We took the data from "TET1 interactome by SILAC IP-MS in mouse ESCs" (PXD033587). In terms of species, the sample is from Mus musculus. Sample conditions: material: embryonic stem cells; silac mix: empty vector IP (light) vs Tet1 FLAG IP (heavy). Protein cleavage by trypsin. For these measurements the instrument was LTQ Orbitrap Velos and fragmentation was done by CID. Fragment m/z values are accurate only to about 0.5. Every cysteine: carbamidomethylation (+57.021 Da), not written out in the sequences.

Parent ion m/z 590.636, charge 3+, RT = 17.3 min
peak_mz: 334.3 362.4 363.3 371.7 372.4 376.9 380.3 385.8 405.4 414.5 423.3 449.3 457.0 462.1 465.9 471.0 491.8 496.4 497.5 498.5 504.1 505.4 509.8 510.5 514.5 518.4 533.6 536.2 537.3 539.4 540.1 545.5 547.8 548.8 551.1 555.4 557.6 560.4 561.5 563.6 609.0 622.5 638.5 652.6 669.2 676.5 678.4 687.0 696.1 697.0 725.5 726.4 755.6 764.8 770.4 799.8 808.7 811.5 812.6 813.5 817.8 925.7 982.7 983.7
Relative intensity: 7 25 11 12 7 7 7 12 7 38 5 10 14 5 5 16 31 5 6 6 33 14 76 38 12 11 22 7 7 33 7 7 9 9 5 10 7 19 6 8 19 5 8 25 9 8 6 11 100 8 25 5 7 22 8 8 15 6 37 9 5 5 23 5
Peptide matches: {"ELHSSPHGLSSESTR(+10.01)K(+8.01)": "99%"}
Calculated mass: 1768.8823 Da
Backbone bonds with an ion: 11 of 15
From protein: Potassium channel tetramerisation domain containing 17 (Kctd17, E0CYQ0)
Protein positions: 187-202
Protein's organism: Mus musculus
Neutral mass: 1768.886 Da
Order not fixed by the main ion series: E1-L2, E12-R15
Matched peaks:
362.4 b3-H2O
380.3 b3
405.4 y3-NH3
414.5 b8-H2O(2+)
423.3 b8(2+)
449.3 b4-H2O
471.0 b9-H2O(2+)
491.8 y9(2+)
514.5 b10-H2O(2+)
539.4 b15(3+)
560.4 y10(2+)
609.0 y11(2+)
638.5 y5
652.6 y12(2+)
696.1 y13(2+)
725.5 y6
726.4 y6 13C
764.8 y14(2+)
770.4 b7-H2O
808.7 b15(2+)
812.6 y7
813.5 y7 13C
925.7 y8
982.7 y9
983.7 y9 13C